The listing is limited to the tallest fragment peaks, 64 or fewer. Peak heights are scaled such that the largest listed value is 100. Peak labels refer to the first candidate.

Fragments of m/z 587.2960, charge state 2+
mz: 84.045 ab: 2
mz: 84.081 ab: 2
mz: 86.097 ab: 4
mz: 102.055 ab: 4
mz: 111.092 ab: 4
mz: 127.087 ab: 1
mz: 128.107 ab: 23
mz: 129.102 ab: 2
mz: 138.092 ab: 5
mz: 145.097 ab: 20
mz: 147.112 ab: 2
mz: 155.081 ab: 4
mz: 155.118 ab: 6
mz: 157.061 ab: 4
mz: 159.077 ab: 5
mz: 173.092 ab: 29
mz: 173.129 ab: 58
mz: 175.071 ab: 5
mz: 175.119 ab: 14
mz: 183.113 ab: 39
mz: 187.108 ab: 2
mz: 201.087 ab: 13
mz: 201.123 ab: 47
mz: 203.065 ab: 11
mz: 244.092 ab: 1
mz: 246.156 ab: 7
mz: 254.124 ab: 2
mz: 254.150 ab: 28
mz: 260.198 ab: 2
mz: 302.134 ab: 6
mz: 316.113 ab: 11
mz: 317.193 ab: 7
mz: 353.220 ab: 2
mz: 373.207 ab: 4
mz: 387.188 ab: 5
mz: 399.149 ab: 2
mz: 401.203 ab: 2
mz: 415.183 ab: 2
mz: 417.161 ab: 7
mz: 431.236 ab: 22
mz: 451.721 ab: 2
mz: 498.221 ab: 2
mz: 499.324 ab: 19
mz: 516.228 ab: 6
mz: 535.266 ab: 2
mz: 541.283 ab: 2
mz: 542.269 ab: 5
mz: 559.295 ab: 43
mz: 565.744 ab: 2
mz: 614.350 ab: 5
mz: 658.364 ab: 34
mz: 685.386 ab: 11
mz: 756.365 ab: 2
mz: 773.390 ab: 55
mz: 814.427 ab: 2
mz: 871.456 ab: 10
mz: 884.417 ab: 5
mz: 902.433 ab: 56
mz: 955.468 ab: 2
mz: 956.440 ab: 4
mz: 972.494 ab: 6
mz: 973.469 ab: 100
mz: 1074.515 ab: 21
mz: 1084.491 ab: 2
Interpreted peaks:
m/z 175.12: y1+ +R
m/z 246.16: y2+ +A
m/z 317.19: y3+ +A
m/z 431.24: y4+ +N
m/z 559.30: y5+ +Q
m/z 658.36: y6+ +V
m/z 773.39: y7+ +D
m/z 902.43: y8+ +E
m/z 451.72: y8++
m/z 973.47: y9+ +A
m/z 1074.52: y10+ +T
m/z 201.12: b2+ +VT
m/z 401.20: b4+ +AE
m/z 516.23: b5+ +D
m/z 542.27: y5-NH3+
m/z 756.37: y7-NH3+
m/z 884.42: y8-H2O+
m/z 955.47: y9-H2O+
m/z 956.44: y9-NH3+
m/z 183.11: b2-H2O+
m/z 254.15: b3-H2O+
m/z 498.22: b5-H2O+
m/z 173.13: a2+
m/z 373.21: a4+
m/z 145.10: int. TA-CO
m/z 155.08: int. TA-H2O
m/z 173.09: int. TA
m/z 201.09: int. AE
m/z 302.13: int. TAE
m/z 316.11: int. AED
m/z 415.18: int. AEDV
m/z 417.16: int. TAED
m/z 84.05: imm E-H2O
m/z 102.06: imm E
Rank 1: VTAEDVQNAAR
Confidence in the match: 0.99
Modified residues: none
Cleavages seen: 10 of 10
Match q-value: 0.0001

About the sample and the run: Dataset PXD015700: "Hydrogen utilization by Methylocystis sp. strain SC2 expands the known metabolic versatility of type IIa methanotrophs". The specimen is from Methylocystis hydrogenophila. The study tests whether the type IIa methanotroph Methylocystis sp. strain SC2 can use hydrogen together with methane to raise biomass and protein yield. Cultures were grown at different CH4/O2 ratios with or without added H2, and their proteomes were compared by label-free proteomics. Recorded for this sample: strain: SC2; material: cells. Digestion enzyme: trypsin. The instrument was Q Exactive.